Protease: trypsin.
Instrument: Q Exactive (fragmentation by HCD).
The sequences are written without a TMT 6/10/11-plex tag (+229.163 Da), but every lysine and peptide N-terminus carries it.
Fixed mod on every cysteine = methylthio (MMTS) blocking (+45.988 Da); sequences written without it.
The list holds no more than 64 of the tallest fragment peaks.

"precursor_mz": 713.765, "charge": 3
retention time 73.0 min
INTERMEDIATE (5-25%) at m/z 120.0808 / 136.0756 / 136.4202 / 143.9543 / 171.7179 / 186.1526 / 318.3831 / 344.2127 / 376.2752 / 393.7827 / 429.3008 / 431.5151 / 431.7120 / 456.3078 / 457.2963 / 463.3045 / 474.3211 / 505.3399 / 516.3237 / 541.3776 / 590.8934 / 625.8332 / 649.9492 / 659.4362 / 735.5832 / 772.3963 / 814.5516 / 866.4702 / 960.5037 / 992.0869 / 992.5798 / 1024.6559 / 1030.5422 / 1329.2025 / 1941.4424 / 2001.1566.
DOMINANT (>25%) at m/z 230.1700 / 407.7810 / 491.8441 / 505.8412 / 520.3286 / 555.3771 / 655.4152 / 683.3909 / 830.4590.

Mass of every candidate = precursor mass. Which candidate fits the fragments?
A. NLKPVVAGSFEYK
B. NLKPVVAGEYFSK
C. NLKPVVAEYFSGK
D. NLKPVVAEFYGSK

Option D, NLKPVVAEFYGSK.

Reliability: firm, 99%
Marked peaks: 230.17 whole tag, 520.33 y3, 505.84 b5++, 407.78 b3++, 683.39 y4, 655.42 b8++, 830.46 y5, 555.38 b6++, 120.08 imm(F), 136.08 imm(Y), 814.55 b3, 1030.54 y7, 376.28 y1, 344.21 b1, 590.89 b7++, 456.31 b4++, 463.30 y2, 429.30 a2, 457.30 b2